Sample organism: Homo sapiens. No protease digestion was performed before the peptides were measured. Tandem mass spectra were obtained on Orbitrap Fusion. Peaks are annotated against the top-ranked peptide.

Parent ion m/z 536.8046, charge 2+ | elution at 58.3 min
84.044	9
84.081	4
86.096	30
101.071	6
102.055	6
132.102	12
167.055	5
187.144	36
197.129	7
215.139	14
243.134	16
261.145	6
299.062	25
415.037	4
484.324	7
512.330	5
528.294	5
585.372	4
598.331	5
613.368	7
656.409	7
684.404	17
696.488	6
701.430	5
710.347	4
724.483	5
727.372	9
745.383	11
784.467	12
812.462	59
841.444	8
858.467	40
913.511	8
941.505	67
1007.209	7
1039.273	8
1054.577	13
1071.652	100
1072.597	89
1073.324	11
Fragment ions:
p: 1072.597
b8: 941.505
b7: 812.462
y7: 858.467
a2: 187.144
immonium L/I: 86.096
b6: 684.404
y2-H2O: 243.134
b2: 215.139
a7: 784.467
y1: 132.102
y6: 745.383
y6-H2O: 727.372
immonium E-H2O: 84.044
y7-NH3: 841.444
a8: 913.511
b2-H2O: 197.129
b5: 613.368
a6: 656.409
b4: 484.324
y2: 261.145
immonium Q: 101.071
immonium E: 102.055
p-NH3++: 528.294
a5: 585.372
Candidate: TLLREAQEL
Match confidence: almost certain, 99%
Competing matches: none found
Modified residues: none | Calculated monoisotopic mass: 1071.5924 Da | Error: +2.1 ppm | Matched intensity: 70% | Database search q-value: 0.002 | Protein match: TraB domain-containing protein (TRABD, Q9H4I3) | Location: 121-129 | Observed mass: 1071.595 Da